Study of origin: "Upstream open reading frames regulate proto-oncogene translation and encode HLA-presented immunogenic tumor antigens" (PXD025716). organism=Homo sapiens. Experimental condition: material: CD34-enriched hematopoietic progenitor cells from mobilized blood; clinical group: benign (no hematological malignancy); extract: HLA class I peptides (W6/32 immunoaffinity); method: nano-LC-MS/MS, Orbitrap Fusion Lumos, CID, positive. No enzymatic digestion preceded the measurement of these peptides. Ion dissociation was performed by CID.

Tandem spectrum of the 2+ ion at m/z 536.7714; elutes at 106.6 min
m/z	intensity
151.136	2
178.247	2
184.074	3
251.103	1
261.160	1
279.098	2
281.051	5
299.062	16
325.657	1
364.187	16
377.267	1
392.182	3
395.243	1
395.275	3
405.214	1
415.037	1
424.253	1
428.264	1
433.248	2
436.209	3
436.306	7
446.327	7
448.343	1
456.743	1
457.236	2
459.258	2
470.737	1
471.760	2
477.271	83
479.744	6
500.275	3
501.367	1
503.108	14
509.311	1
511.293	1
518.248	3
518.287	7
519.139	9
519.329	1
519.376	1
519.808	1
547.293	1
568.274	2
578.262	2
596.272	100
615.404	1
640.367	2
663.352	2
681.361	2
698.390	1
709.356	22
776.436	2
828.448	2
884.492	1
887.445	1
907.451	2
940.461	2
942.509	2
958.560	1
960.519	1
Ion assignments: y_3 (364.187), y_4 (477.271), y_6 (681.361), b_2 (279.098), b_3 (392.182), b_5 (596.272), b_6 (709.356), b_8 (907.451), y_4-H2O (459.258), y_6-H2O (663.352), y_7-H2O (776.436), b_5-H2O (578.262), a_2 (251.103), a_5 (568.274), int(FL) (261.160)
Peptide: DYLGFLPTF
Estimated probability: 0.99
Theoretical neutral mass: 1071.5277 Da; Precursor error: +0.5 ppm; Intensity explained: 65%; Cleavages seen: 5 of 8; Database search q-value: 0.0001; Protein: Dysferlin (DYSF, O75923); Residues: 510-518; Residues the ladder does not order: D1-Y2, G4-F5, P7-T8